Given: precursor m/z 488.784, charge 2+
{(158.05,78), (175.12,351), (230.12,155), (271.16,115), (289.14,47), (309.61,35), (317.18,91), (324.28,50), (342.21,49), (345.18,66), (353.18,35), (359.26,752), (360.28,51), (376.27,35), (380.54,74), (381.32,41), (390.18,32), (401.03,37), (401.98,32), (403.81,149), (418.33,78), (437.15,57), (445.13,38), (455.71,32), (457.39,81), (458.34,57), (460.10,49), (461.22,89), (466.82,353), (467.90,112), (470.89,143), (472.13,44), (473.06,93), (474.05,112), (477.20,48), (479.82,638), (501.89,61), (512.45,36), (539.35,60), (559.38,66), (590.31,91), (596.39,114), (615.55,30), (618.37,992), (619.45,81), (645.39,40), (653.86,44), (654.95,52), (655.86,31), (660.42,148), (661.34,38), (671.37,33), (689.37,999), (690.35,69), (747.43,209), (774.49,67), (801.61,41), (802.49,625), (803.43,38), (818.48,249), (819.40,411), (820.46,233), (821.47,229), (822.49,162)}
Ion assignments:
mz,ion
175.12,y1+ +R
359.26,y3+ +AL
559.38,y5+ +AE
660.42,y6+ +T
317.18,b1+ +[+229.1629]-S
418.33,b2+ +T
618.37,b4+ +AE
689.37,b5+ +A
802.49,b6+ +L
342.21,y3-NH3+
671.37,b5-H2O+
289.14,a1+
390.18,a2+
461.22,a3+
590.31,a4+
774.49,a6+
271.16,y2-NH3+ or y5-H2O++
479.82,precursor-H2O++
360.28,y3+ isotope
619.45,b4+ isotope
690.35,b5+ isotope
803.43,b6+ isotope
Assignment: [+229.1629]-STAEALR
Estimated confidence: good, 90%
Modified residues: a TMT 6/10/11-plex tag on the N-terminus
Molecular formula: C38[13C]4H74N11[15N]O14
Explained intensity: 58%
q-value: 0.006
Protein's organism: Mus musculus

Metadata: Material from Mus musculus was analysed. Proteolytic enzyme: trypsin. Run on Orbitrap Fusion Lumos, fragmented with CID. Fragment masses are of low resolution, good to about 0.5 m/z.